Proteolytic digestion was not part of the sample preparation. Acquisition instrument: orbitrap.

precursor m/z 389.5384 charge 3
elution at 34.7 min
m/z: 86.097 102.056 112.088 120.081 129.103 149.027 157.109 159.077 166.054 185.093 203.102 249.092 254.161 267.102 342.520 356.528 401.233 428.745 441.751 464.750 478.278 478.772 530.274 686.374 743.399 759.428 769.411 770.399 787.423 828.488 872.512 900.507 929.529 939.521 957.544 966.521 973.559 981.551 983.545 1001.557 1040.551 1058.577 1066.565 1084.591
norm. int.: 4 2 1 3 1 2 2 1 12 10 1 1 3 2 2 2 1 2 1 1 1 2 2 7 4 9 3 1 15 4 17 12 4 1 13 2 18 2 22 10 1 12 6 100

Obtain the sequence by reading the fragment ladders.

Precursor at m/z 389.5384 and 3+, hence neutral mass 1165.593 Da.

b series read N-terminus first; origin at a proton (1.007):
b2 254.161: +253.154 = possibly P + R
b3 401.233: +147.072 = F
b4 530.274: +129.041 = E
b5 686.374: +156.100 = R
b6 787.423: +101.049 = T
b7 900.507: +113.084 = L/I
b8 1001.557: +101.050 = T
Subtracting water and the last b ion from MH+: 147.03 = M(+15.99)

Reading, N- to C-terminus: (253.154 Da)FERTLTM(ox) (unresolved stretches are given as masses). L is written for L/I.

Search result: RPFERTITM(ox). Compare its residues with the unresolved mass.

RP weighs 253.154, for the gap of 253.154.
Total: 1165.591 Da calculated, 1165.593 Da from the precursor.

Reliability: 0.99
Labelled peaks:
* 983.545 = b8-H2O
* 973.559 = a8
* 872.512 = a7
* 787.423 = b6
* 900.507 = b7
* 166.054 = y1
* 1001.557 = b8
* 759.428 = a6
* 686.374 = b5
* 86.097 = imm L/I
* 254.161 = b2
* 120.081 = imm F
* 769.411 = b6-H2O
* 267.102 = y2
* 102.056 = imm E
* 530.274 = b4
* 401.233 = b3
* 441.751 = b7-H2O²⁺
* 112.088 = imm R-NH3
* 770.399 = b6-NH3
* 249.092 = y2-H2O
* 203.102 = y2-CH4SO